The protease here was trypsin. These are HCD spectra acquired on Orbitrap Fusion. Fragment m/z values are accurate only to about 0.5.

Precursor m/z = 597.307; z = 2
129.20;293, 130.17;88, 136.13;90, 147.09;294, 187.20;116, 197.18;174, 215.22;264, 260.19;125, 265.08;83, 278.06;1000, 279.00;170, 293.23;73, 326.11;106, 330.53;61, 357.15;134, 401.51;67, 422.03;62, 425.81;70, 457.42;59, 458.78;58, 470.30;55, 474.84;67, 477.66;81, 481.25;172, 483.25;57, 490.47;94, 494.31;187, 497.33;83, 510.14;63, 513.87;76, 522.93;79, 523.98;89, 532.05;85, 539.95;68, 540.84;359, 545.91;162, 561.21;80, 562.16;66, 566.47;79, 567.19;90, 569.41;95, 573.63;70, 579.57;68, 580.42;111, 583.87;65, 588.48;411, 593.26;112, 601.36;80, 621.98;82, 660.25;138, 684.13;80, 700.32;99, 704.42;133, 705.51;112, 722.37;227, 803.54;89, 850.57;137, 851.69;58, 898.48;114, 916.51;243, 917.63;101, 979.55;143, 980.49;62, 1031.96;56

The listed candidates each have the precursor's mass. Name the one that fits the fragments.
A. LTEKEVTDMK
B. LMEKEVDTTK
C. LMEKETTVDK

A

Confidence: 0.99
Fragment ions: 147.09 y_1, 278.06 y_2, 494.31 y_4, 593.26 y_5, 722.37 y_6, 850.57 y_7, 425.81 y_7^2, 979.55 y_8, 490.47 y_8^2, 540.84 y_9^2, 215.22 b_2, 601.36 b_5, 700.32 b_6, 916.51 b_8, 458.78 b_8^2, 129.20 y_1-18, 260.19 y_2-18, 197.18 b_2-18, 326.11 b_3-18, 898.48 b_8-18, 187.20 a_2, 588.48 parent-18^2, 851.69 y_7 isotope, 917.63 b_8 isotope, 980.49 y_8 isotope